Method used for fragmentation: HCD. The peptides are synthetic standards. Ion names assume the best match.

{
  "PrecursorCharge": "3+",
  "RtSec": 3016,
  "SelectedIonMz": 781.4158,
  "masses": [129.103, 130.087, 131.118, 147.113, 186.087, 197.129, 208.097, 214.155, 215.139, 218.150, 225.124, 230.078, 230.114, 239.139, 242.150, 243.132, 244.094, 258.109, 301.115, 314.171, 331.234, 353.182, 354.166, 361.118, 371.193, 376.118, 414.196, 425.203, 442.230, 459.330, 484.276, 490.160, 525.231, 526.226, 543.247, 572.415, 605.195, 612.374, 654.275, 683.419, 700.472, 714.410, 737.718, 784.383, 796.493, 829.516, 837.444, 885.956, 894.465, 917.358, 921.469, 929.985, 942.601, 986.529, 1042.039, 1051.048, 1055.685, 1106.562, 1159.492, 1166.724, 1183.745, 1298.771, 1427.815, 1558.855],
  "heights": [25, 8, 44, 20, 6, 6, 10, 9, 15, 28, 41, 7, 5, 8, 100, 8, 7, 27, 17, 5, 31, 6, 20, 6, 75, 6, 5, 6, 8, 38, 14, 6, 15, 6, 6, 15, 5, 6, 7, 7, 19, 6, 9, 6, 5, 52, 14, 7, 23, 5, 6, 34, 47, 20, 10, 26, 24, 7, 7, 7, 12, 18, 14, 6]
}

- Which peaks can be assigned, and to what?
  147.113 -> y1 | 218.150 -> y2 | 331.234 -> y3 | 459.330 -> y4 | 572.415 -> y5 | 700.472 -> y6 | 829.516 -> y7 | 942.601 -> y8 | 1055.685 -> y9 | 1183.745 -> y10 | 1298.771 -> y11 | 1427.815 -> y12 | 714.410 -> y12^2+ | 1558.855 -> y13 | 837.444 -> y14^2+ | 894.465 -> y15^2+ | 929.985 -> y16^2+ | 986.529 -> y17^2+ | 1051.048 -> y18^2+ | 242.150 -> b2 | 371.193 -> b3 | 484.276 -> b4 | 784.383 -> b7 | 1159.492 -> b10 | 129.103 -> y1-18 | 130.087 -> y1-17 | 1166.724 -> y10-17 | 885.956 -> y15-17^2+ | 921.469 -> y16-17^2+ | 1042.039 -> y18-18^2+ | 1106.562 -> y19-17^2+ | 225.124 -> b2-17 | 353.182 -> b3-18 | 354.166 -> b3-17 | 214.155 -> a2 | 186.087 -> internal AN | 215.139 -> internal EL-28 | 230.078 -> internal ND | 230.114 -> internal QE-28 | 243.132 -> internal EL | 244.094 -> internal DQ | 258.109 -> internal QE | 301.115 -> internal AND | 314.171 -> internal ELA | 361.118 -> internal NDM | 376.118 -> internal DME | 442.230 -> internal QELA | 490.160 -> internal NDME

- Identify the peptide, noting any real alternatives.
  IQELANDMEDQLIEQIKLAK
ID confidence: very strong

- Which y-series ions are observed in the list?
  y1, y2, y3, y4, y5, y6, y7, y8, y9, y10, y11, y12, y13, y14, y15, y16, y17 and y18.

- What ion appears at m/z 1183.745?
  Ion: y10. m/z: 1183.745. Corresponds to the last 10 residues (QLIEQIKLAK), charge 1+.